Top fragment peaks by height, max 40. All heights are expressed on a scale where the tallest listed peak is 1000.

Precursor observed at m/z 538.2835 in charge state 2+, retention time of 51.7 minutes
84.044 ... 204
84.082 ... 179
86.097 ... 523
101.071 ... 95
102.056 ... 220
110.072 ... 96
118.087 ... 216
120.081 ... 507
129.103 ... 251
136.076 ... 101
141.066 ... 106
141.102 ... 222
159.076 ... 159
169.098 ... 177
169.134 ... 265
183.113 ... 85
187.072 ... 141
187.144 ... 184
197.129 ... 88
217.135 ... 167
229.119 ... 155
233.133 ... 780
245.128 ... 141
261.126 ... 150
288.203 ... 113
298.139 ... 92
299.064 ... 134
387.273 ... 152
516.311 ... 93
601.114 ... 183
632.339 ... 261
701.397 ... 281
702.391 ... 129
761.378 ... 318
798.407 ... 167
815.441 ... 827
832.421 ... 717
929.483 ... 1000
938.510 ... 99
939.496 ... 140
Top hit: M(ox)LNGQEVRL
Confidence: very strong
Mods: oxidation on M1
Monoisotopic mass: 1074.5492 Da
Mass error: +3.0 ppm
Explained intensity: 37%
Bonds covered: 5 of 8
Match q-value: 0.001
From protein: Beta-2-syntrophin (SNTB2, Q13425)
Observed mass: 1074.552 Da
Residues the ladder does not order: M1-L2, G4-Q5, R8-L9
Assigned peaks: 84.044 E-H2O immonium; 86.097 L/I immonium; 101.071 Q immonium; 102.056 E immonium; 197.129 b2-CH4SO; 233.133 a2; 261.126 b2; 288.203 y2; 387.273 y3; 516.311 y4; 701.397 y6; 798.407 y7-NH3; 815.441 y7

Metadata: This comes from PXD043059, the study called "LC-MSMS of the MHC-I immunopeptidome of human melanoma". organism=Homo sapiens. Sample details: extract: MHC class I immunoprecipitated peptides. Take into account that no protease digestion was applied to these peptides. The experiment used orbitrap as its mass spectrometer.